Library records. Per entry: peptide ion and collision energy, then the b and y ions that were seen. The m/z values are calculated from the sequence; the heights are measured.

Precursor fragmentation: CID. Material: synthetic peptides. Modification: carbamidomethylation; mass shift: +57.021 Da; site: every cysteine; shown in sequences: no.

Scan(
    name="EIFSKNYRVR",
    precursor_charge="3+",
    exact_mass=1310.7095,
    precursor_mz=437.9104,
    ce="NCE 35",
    peak_mz=np.array([175.12, 243.13, 274.19, 297.18, 303.17, 354.20, 360.19, 390.20, 418.25, 430.29, 461.76, 477.23, 519.77, 535.30, 569.31, 591.84, 593.35, 605.33, 707.39, 719.37, 882.44]),
    relInt=np.array([0.02, 0.03, 0.01, 0.02, 0.01, 0.12, 0.01, 0.01, 0.14, 0.01, 0.57, 0.01, 0.01, 1.00, 0.02, 0.01, 0.01, 0.01, 0.01, 0.01, 0.01]),
    assignment=["y1", "b2", "y2", "y4++", "b5++", "y5++", "b6++", "b3", "y6++", "y3", "y7++", "b4", "b8++", "y8++", "b9++", "y9++", "y4", "b5", "y5", "b6", "b7"]
)

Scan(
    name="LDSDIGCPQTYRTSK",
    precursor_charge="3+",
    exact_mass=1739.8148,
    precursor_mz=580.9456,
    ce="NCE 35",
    peak_mz=np.array([229.12, 234.14, 246.15, 316.15, 378.21, 431.18, 442.24, 490.76, 544.26, 570.78, 599.29, 601.28, 654.36, 655.83, 713.34, 754.35, 755.40, 756.86, 761.31, 797.86, 814.37, 858.37, 883.46, 980.52, 986.42]),
    relInt=np.array([0.11, 0.01, 0.01, 0.01, 0.01, 0.04, 0.01, 0.06, 0.08, 0.06, 0.71, 0.02, 0.01, 0.27, 0.11, 0.01, 0.01, 1.00, 0.01, 0.01, 0.22, 0.01, 0.01, 0.01, 0.01]),
    assignment=["b2", "y2", "y4++", "b3", "y6++", "b4", "y7++", "y8++", "b5", "y9++", "y10++", "b6", "y5", "y11++", "y12++", "b13++", "y6", "y13++", "b7", "b14++", "y14++", "b8", "y7", "y8", "b9"]
)

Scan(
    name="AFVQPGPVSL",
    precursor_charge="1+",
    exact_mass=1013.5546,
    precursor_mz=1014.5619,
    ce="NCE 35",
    peak_mz=np.array([318.18, 318.20, 415.26, 446.24, 472.28, 543.29, 569.33, 600.31, 697.37, 697.39, 796.44, 796.46, 883.47, 943.52]),
    relInt=np.array([0.01, 0.01, 0.05, 0.01, 0.03, 0.01, 1.00, 0.03, 0.13, 0.13, 0.21, 0.21, 0.14, 0.01]),
    assignment=["b3", "y3", "y4", "b4", "y5", "b5", "y6", "b6", "b7", "y7", "b8", "y8", "b9", "y9"]
)

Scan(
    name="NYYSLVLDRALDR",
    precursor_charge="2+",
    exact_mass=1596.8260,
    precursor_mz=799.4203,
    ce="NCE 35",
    peak_mz=np.array([278.11, 290.15, 373.20, 403.23, 441.18, 474.27, 479.28, 528.21, 535.82, 579.34, 598.31, 630.37, 641.29, 654.85, 660.87, 712.36, 740.36, 742.40, 745.40, 853.45, 858.48, 957.55, 968.47, 1070.63, 1124.57, 1157.66, 1195.61, 1308.69, 1320.73, 1423.72]),
    relInt=np.array([0.07, 0.02, 0.01, 0.02, 0.18, 0.12, 0.03, 0.08, 0.03, 0.05, 0.01, 0.36, 0.07, 0.01, 0.10, 0.03, 0.15, 0.11, 0.03, 0.03, 0.02, 0.02, 0.11, 0.01, 0.08, 0.01, 0.04, 0.07, 0.01, 1.00]),
    assignment=["b2", "y2", "y6++", "y3", "b3", "y4", "y8++", "b4", "y9++", "y10++", "b10++", "y5", "b5", "b11++", "y11++", "b12++", "b6", "y12++", "y6", "b7", "y7", "y8", "b8", "y9", "b9", "y10", "b10", "b11", "y11", "b12"]
)

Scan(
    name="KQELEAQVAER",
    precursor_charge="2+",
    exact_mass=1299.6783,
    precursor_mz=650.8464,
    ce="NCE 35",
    peak_mz=np.array([257.16, 304.16, 337.19, 350.19, 375.20, 386.20, 401.71, 474.27, 499.27, 499.29, 586.80, 602.33, 628.33, 673.36, 699.37, 802.41, 827.43, 915.49, 926.49, 997.53, 1044.53, 1126.57, 1172.59]),
    relInt=np.array([0.09, 0.05, 0.01, 0.01, 0.28, 0.08, 0.01, 0.29, 0.10, 0.10, 0.18, 0.29, 0.17, 0.72, 0.09, 0.70, 0.07, 0.56, 0.08, 0.05, 1.00, 0.12, 0.67]),
    assignment=["b2", "y2", "y6++", "b6++", "y3", "b3", "y7++", "y4", "b9++", "b4", "y10++", "y5", "b5", "y6", "b6", "y7", "b7", "y8", "b8", "b9", "y9", "b10", "y10"]
)

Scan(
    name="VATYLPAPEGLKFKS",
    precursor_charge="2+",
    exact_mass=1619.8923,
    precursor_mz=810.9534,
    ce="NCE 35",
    peak_mz=np.array([234.14, 272.16, 381.21, 435.22, 453.26, 509.31, 537.30, 548.31, 593.85, 622.39, 645.36, 675.38, 679.41, 694.38, 716.40, 725.90, 758.43, 761.42, 813.45, 905.51, 942.49, 976.55, 999.51, 1073.60, 1112.60, 1186.68, 1240.69, 1349.75, 1387.76, 1450.79, 1515.86, 1521.83]),
    relInt=np.array([0.01, 0.01, 0.01, 0.02, 0.01, 0.03, 0.04, 0.07, 0.03, 0.01, 0.01, 0.04, 0.03, 0.01, 0.03, 0.12, 0.14, 0.03, 0.01, 0.13, 0.01, 0.03, 0.01, 1.00, 0.02, 0.09, 0.01, 0.01, 0.03, 0.01, 0.01, 0.01]),
    assignment=["y2", "b3", "y3", "b4", "y8++", "y4", "y10++", "b5", "y11++", "y5", "b6", "y12++", "y6", "b13++", "b7", "y13++", "b14++", "y14++", "b8", "y8", "b9", "y9", "b10", "y10", "b11", "y11", "b12", "y12", "b13", "y13", "b14", "y14"]
)

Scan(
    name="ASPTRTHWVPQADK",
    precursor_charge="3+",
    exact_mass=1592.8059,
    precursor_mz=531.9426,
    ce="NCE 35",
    peak_mz=np.array([159.08, 167.09, 231.12, 256.13, 257.14, 262.14, 279.65, 307.67, 329.18, 333.18, 357.18, 422.22, 461.24, 490.75, 513.28, 541.27, 558.29, 567.30, 614.33, 619.33, 631.33, 657.36, 666.84, 669.85, 718.38, 724.36, 751.38, 761.89, 843.44, 937.46, 980.49, 1036.53, 1081.54, 1133.59]),
    relInt=np.array([0.05, 0.01, 0.01, 0.01, 0.01, 0.01, 0.04, 0.01, 0.01, 0.02, 0.01, 0.04, 0.04, 0.04, 0.10, 0.02, 0.65, 0.01, 0.01, 0.03, 0.03, 0.17, 0.02, 0.10, 1.00, 0.16, 0.09, 0.06, 0.12, 0.01, 0.01, 0.04, 0.01, 0.01]),
    assignment=["b2", "y3++", "y4++", "b3", "b5++", "y2", "y5++", "b6++", "y6++", "y3", "b4", "y7++", "y4", "y8++", "b5", "y9++", "y5", "b10++", "b6", "y10++", "b11++", "y6", "b12++", "y11++", "y12++", "b13++", "b7", "y13++", "y7", "b8", "y8", "b9", "y9", "b10"]
)